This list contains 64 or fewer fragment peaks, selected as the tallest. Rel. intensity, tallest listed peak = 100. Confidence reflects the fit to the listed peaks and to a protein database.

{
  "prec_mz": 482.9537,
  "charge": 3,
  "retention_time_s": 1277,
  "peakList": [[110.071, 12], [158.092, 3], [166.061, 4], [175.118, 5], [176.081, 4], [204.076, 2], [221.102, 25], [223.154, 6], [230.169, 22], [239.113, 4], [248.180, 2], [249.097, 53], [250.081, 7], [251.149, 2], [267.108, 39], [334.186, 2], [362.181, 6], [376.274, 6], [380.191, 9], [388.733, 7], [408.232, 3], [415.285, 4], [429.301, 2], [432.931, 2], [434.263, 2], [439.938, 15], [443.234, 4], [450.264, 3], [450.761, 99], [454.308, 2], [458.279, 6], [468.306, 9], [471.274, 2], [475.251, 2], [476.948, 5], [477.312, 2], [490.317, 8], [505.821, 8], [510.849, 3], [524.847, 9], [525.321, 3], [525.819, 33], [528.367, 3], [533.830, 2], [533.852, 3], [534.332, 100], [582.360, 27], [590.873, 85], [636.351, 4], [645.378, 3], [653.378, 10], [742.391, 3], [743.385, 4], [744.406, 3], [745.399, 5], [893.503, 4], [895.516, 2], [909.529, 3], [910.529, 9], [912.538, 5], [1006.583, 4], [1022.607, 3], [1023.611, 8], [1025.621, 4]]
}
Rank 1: EHIGK[TMT6plex]YK[TMT6plex]N, very strong
Modified residues: a TMT 6/10/11-plex tag on K5 and a TMT 6/10/11-plex tag on K7
Formula: C60[13C]8H109N15[15N]2O17
Monoisotopic mass: 1445.8396 Da
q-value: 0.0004
Source protein: Medium-chain specific acyl-CoA dehydrogenase, mitochondrial (ALDH1A3, A0ABI7Y1A1)
Taxon: Felis catus
Stretches of unproven order: K7-N8
Peaks accounted for:
  490.32 y2
  653.38 y3
  505.82 y4²⁺
  534.33 y5²⁺
  590.87 y6²⁺
  439.94 y7³⁺
  267.11 b2
  380.19 b3
  636.35 y3-NH3
  525.82 y5-NH3²⁺
  582.36 y6-NH3²⁺
  249.10 b2-H2O
  362.18 b3-H2O
  388.73 b5-H2O²⁺
  239.11 a2
  476.95 p-H2O³⁺
  223.15 HI-CO internal
  251.15 HI internal
  415.29 GK[TMT6plex] internal
  528.37 IGK[TMT6plex] internal
  110.07 imm. H
  230.17 tag ion

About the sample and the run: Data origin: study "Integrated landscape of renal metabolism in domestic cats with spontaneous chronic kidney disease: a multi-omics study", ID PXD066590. Species sampled: Felis catus. Sample conditions: material: kidney cortex. Protease used: trypsin. Source instrument: Orbitrap Fusion Lumos.